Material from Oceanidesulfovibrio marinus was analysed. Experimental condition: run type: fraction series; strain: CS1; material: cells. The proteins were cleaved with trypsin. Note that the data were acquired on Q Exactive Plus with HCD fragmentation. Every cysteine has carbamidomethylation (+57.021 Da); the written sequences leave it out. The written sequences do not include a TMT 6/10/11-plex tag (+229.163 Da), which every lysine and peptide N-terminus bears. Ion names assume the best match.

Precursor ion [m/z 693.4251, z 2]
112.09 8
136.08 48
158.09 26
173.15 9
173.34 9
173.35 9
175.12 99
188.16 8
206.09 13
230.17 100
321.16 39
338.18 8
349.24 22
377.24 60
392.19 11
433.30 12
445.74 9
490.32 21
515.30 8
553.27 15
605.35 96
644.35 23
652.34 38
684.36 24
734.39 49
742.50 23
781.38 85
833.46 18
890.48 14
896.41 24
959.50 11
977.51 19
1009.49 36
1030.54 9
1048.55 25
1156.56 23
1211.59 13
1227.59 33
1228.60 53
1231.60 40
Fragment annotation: -
Interpretation: none found
Observed mass: 1384.836 Da